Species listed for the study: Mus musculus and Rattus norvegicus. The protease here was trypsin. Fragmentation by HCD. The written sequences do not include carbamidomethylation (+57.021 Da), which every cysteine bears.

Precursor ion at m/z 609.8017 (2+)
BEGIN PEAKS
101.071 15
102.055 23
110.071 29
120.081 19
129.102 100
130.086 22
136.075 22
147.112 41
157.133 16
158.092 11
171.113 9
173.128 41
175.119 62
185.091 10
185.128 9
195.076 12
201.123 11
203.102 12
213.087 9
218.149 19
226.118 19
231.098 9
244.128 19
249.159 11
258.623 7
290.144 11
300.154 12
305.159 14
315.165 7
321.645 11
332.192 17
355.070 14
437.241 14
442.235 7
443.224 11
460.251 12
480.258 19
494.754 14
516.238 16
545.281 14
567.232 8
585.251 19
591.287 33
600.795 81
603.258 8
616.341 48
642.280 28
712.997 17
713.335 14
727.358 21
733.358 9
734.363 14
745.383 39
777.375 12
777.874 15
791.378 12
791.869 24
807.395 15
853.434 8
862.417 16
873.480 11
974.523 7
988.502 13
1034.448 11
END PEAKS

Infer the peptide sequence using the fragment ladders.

The precursor's neutral mass is 1217.589 Da, given m/z 609.8017 and charge 2+.

Reading from the C-terminal end, the y series starts at water plus a proton (19.018):
y1 147.112: +128.094 = K
y2 218.149: +71.037 = A
y3 332.192: +114.043 = N
y4 460.251: +128.059 = Q
y? 616.341: +156.090 = possibly R, or G + V (order not shown)
y? 745.383: +129.042 = E
y? 873.480: +128.097 = K
y? 988.502: +115.022 = D
What is left from the last y ion to MH+: 230.09 = possibly E + T, or M + V (order not shown)

Reading the b ions from the N-terminus, with a proton (1.007) as the start:
b2 231.098: +230.091 = possibly E + T, or M + V (order not shown)
b? 603.258: +372.160 = perhaps W + W

That gives <230.091>DKE<156.090>QNAK; these steps do not settle the rest.

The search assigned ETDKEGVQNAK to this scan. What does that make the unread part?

230.091: ET, 230.090 by calculation
156.090: GV, 156.090 by calculation
Calculated mass 1217.589 Da; observed 1217.589 Da.

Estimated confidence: very strong, 99%
Peaks accounted for:
101.071,imm. Q
102.055,a1
129.102,y1-H2O
130.086,y1-NH3
147.112,y1
201.123,y2-NH3
203.102,a2
213.087,b2-H2O
218.149,y2
231.098,b2
244.128,internal DK
315.165,y3-NH3
332.192,y3
437.241,y8++
442.235,y4-H2O
443.224,y4-NH3
460.251,y4
494.754,y9++
545.281,y10++
585.251,b5-H2O
600.795,precursor-H2O++
603.258,b5
616.341,y6
745.383,y7
873.480,y8
988.502,y9